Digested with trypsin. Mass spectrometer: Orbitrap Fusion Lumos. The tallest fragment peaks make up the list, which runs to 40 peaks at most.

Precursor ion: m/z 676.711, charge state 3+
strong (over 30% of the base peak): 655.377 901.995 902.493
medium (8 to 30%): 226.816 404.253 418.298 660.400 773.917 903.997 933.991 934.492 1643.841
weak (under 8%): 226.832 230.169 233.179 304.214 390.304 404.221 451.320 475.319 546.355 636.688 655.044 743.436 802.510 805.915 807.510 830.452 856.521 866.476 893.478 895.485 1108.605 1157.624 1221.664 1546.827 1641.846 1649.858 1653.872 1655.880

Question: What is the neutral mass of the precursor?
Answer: It is 2027.111 Da, since (m/z − 1.00728) × 3 gives that value.

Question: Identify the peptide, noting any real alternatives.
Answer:
- (+304.21)-IGANM(+15.99)IWDAEK(+304.21)R	very strong

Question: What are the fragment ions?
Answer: prec-64(3+) (655.377), y(4)(2+) (404.253), b(1) (418.298), y(11)-64(2+) (773.917), b(4) (660.400), y(6) (1108.605), y(2)(2+) (304.214), a(1) (390.304), b(5)-64 (743.436), y(11)-64 (1546.827), b(3) (546.355), b(8)-64 (1157.624), b(6)-64 (856.521), b(2) (475.319), y(11)(2+) (805.915)